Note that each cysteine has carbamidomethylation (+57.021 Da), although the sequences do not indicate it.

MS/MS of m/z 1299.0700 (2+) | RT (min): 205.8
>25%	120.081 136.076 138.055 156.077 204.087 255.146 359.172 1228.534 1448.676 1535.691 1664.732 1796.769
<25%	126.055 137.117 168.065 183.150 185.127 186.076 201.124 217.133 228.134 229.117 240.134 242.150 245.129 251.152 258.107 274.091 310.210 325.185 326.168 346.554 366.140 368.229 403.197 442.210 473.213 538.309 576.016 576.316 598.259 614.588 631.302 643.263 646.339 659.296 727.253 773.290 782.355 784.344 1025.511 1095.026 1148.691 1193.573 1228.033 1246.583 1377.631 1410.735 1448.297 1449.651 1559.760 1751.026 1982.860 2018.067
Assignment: AAPFNNWMESAMEDLQDMFIVH isolated at M+1 [90%]
Modified residues: none | Monoisotopic mass: 2595.1233 Da | Matched intensity: 35% | Precursor neutral mass: 2596.125 Da (M+1 peak) | Residues whose order the peaks leave open: A1-P3, F4-M8, S10-A11, E13-D17, M18-F19
Fragment annotation:
- y1, 156.077
- int PFN, 359.172
- y13, 1535.691
- y14, 1664.732
- y2, 255.146
- imm F, 120.081
- b6-NH3, 598.259
- int PFNNW, 659.296
- y5, 646.339
- y3, 368.229
- int PFNN, 473.213
- b7-NH3, 784.344
- y11, 1377.631
- y10, 1246.583
- b3, 240.134

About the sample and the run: Sampled organism(s): Homo sapiens. Conditions of this sample: strain: RPE-1; material: cells. MS/MS fragmentation: HCD.